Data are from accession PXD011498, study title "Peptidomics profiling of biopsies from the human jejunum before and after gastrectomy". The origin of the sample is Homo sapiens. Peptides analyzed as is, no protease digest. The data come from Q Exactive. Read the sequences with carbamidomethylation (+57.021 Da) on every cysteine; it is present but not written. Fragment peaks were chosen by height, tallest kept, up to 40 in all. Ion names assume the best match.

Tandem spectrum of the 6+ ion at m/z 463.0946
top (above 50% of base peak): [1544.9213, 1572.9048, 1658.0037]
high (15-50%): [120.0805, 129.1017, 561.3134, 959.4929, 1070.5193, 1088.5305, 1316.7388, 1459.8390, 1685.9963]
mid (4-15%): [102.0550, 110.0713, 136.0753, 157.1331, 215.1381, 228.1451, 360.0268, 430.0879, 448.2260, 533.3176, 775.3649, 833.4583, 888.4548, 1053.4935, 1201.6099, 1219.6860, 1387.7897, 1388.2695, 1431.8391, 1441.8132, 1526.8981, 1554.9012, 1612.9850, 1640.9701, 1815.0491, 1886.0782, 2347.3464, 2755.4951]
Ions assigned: 775.3649 y(6), 888.4548 y(7), 959.4929 y(8), 1088.5305 y(9), 1201.6099 y(10), 228.1451 b(2), 448.2260 b(4), 561.3134 b(5), 833.4583 b(8), 1459.8390 b(13), 1572.9048 b(14), 1685.9963 b(15), 1815.0491 b(16), 1886.0782 b(17), 1070.5193 y(9)-H2O, 1441.8132 b(13)-H2O, 1554.9012 b(14)-H2O, 2347.3464 b(21)-H2O, 533.3176 a(5), 1431.8391 a(13), 1544.9213 a(14), 1658.0037 a(15), 215.1381 int LT, 102.0550 imm. E, 110.0713 imm. H, 120.0805 imm. F, 136.0753 imm. Y
Interpretation: RAYGLKSGLKKQELLEALTKHFQD
Estimated confidence: 0.90
Alternative assignments: none
Modified residues: none | Theoretical neutral mass: 2772.5286 Da | Matched intensity: 75% | From protein: X-ray repair cross-complementing protein 6 (XRCC6, P12956) | Residues: 586-609 | Protein's organism: Homo sapiens | Observed mass: 2772.524 Da